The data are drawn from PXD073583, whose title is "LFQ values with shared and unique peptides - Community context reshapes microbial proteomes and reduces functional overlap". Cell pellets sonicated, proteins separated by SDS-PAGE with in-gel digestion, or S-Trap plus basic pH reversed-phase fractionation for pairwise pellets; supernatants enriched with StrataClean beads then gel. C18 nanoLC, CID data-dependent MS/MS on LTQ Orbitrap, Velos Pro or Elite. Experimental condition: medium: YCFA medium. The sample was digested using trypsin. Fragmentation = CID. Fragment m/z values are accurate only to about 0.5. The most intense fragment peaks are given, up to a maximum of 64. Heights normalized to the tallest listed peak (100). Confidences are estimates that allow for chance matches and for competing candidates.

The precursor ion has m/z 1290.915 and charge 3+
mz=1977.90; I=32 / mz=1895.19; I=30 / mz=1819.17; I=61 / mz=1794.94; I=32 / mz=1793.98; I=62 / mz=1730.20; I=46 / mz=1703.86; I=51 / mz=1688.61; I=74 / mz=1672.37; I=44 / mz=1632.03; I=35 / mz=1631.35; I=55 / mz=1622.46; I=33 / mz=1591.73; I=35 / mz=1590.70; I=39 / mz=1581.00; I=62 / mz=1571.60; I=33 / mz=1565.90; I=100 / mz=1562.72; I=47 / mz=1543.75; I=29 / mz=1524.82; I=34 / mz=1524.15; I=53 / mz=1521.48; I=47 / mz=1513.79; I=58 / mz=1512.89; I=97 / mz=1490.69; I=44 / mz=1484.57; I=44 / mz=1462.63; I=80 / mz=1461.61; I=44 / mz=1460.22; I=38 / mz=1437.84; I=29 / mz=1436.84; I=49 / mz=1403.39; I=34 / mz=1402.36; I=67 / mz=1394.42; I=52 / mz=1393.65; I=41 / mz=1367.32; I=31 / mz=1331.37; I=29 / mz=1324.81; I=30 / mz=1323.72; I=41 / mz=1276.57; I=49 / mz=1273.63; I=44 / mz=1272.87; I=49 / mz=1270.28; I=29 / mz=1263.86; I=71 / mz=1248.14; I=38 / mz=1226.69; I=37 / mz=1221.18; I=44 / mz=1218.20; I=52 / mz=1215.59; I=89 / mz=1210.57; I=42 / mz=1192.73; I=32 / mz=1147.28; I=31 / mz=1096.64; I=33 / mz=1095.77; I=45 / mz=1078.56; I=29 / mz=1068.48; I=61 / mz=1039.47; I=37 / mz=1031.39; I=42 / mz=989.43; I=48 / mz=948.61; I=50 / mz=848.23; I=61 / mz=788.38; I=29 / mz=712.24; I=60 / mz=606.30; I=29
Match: TALESHEDLVDLLEEVTGTDLEDMFDQITDSM(ox)DK
Confidence: 99%
Mods: oxidation on M32; Elemental formula: C162H256N38O67S2; Monoisotopic mass: 3869.7234 Da; Intensity explained: 43%; Bonds covered: 16 of 33; Protein match: Uncharacterized protein (SAMN02745229_04003, A0A1M6G0C2); Order not shown by the fragments: T1-V10, G18-D20, D23-M24, D26-Q27, T29-D30, S31-K34
Matched peaks: y6+ (712.24); b15++ (848.23); y18++ (1039.47); y9+ (1068.48); b10-NH3+ (1078.56); b10+ (1095.77); b10+ isotope (1096.64); b11+ (1210.57); y10+ (1215.59); y21++ (1218.20); b12+ (1323.72); b12+ isotope (1324.81); y23++ (1331.37); b25++ (1402.36); b13+ (1436.84); b13+ isotope (1437.84); y12+ (1461.61); b27++ (1524.15); b14+ (1565.90); y13+ (1590.70); y13+ isotope (1591.73); b30++ (1688.61); y14+ (1703.86); b16+ (1793.98); b16+ isotope (1794.94); b17+ (1895.19)